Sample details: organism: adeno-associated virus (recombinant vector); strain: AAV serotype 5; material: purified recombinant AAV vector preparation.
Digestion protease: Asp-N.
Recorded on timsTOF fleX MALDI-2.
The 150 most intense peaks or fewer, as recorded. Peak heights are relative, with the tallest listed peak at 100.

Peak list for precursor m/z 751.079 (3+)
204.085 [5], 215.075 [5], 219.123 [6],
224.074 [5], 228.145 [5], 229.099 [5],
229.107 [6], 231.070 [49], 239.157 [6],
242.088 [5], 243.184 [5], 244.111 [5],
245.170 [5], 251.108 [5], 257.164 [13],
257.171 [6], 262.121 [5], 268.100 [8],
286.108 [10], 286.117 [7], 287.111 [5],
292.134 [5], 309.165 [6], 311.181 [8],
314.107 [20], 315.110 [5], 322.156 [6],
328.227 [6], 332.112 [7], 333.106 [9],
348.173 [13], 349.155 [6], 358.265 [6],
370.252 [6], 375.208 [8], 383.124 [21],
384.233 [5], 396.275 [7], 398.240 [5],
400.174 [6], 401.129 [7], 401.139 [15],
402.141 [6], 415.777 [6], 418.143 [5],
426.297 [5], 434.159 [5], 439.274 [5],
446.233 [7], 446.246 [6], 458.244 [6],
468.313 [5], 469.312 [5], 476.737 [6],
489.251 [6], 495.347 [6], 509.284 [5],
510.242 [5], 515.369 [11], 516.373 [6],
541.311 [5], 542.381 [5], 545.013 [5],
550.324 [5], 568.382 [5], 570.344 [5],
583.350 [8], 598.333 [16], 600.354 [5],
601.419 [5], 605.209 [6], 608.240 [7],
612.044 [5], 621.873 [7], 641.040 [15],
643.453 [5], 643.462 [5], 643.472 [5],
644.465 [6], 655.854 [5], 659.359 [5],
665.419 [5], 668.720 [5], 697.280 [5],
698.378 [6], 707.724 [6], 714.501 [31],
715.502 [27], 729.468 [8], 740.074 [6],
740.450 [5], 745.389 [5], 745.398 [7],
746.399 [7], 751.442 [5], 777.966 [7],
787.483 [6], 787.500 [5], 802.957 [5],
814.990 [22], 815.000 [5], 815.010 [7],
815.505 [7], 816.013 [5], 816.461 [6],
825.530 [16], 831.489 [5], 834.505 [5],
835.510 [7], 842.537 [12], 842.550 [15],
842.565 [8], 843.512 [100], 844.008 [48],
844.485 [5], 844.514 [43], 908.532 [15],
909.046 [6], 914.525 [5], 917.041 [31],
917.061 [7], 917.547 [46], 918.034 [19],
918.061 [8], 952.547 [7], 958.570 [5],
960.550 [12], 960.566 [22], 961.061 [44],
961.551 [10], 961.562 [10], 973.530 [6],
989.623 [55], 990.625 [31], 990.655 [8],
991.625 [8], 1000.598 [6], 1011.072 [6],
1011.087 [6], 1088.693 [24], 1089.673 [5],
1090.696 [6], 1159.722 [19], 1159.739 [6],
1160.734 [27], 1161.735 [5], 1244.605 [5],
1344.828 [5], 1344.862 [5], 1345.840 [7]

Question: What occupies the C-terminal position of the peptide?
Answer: L/I, that is, leucine or isoleucine.

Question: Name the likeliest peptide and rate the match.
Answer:
1. DDTSFGGNLGKAVFQAKKRVL: 0.99

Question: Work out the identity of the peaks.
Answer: 262.121 = FGG internal, 332.112 = b3, 370.252 = y3-NH3, 401.129 = b4-H2O, 515.369 = y4, 516.373 = y4 iso1, 605.209 = b6-H2O, 643.462 = y5, 714.501 = y6, 715.502 = y6 iso1, 729.468 = y13(2+), 745.398 = precursor-NH3(3+), 777.966 = y14-NH3(2+), 815.010 = y15(2+), 815.505 = y15(2+) iso1, 816.013 = y15(2+) iso2, 825.530 = y7-NH3, 842.550 = y7, 843.512 = y16(2+), 844.008 = y16(2+) iso1, 844.514 = y16(2+) iso2, 908.532 = y17-NH3(2+), 917.041 = y17(2+), 917.547 = y17(2+) iso1, 960.566 = y18(2+), 961.061 = y18(2+) iso1, 961.562 = y18(2+) iso2, 989.623 = y8, 990.625 = y8 iso1, 991.625 = y8 iso2, 1011.087 = y19(2+), 1088.693 = y9, 1159.739 = y10, 1244.605 = b13-H2O, 1344.862 = y12

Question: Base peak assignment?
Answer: At m/z 843.512 the ion is y16(2+), which denotes the last 16 residues (GGNLGKAVFQAKKRVL), charge 2+.

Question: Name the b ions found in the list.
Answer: b3.

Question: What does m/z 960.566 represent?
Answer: Peak m/z 960.566 -> y18(2+): the last 18 residues (SFGGNLGKAVFQAKKRVL), charge 2+.

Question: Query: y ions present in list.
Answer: y4, y5, y6, y7, y8, y9, y10, y12, y13, y15, y16, y17, y18 and y19.